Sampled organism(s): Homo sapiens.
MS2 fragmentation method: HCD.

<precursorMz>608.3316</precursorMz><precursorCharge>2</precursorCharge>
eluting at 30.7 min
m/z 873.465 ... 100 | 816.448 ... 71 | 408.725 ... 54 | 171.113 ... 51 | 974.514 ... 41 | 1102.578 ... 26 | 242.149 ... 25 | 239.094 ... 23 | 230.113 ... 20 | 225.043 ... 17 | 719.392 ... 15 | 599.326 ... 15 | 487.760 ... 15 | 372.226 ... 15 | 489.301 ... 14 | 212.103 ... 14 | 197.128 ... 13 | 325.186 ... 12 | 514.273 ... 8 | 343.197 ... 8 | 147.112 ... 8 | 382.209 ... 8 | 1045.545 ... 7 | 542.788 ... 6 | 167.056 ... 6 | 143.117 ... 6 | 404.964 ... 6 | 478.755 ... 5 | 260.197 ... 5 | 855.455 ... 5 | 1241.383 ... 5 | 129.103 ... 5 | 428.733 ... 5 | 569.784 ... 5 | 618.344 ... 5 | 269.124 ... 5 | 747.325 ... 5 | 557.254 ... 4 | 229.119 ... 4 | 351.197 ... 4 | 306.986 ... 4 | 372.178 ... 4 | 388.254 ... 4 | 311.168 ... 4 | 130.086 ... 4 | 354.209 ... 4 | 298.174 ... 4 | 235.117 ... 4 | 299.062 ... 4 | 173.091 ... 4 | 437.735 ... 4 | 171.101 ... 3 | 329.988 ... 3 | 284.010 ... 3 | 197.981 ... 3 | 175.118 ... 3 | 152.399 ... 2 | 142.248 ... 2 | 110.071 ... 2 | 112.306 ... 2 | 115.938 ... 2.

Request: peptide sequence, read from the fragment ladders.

The precursor ion at m/z 608.3316 carries charge 2+, so its neutral mass is 1214.649 Da.

The y series goes from the C-terminus, and its starting value is water plus a proton (19.018):
y1 147.112: +128.094 = K
y2 260.197: +113.085 = L/I
y3 388.254: +128.057 = Q
y4 489.301: +101.047 = T
y5 618.344: +129.043 = E
y6 719.392: +101.048 = T
y7 816.448: +97.056 = P
y8 873.465: +57.017 = G
y9 974.514: +101.049 = T
y10 1045.545: +71.031 = A
y11 1102.578: +57.033 = G
Gap between the last y ion and the whole peptide (MH+): 113.08 = L/I

Reading the b ions from the N-terminus, with a proton (1.007) as the start:
b2 171.113: +170.106 = tentatively A + V, or G + L/I, order unknown
b3 242.149: +71.036 = A
b4 343.197: +101.048 = T

Match: LGATGPTETQIK, calculated mass 1214.651 Da. The ladders do not distinguish L from I.

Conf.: almost certain
Assigned peaks: 129.103 -> y1-18, 130.086 -> y1-17, 143.117 -> a2, 147.112 -> y1, 171.113 -> b2, 173.091 -> internal AT, 212.103 -> internal TQ-18, 230.113 -> internal TQ, 242.149 -> b3, 260.197 -> y2, 325.186 -> b4-18, 343.197 -> b4, 351.197 -> y6-18(2+), 382.209 -> b5-18, 388.254 -> y3, 408.725 -> y7(2+), 478.755 -> y9-18(2+), 487.760 -> y9(2+), 489.301 -> y4, 514.273 -> y10-18(2+), 542.788 -> y11-18(2+), 557.254 -> internal PTETQ, 599.326 -> p-18(2+), 618.344 -> y5, 719.392 -> y6, 816.448 -> y7, 855.455 -> y8-18, 873.465 -> y8, 974.514 -> y9, 1045.545 -> y10, 1102.578 -> y11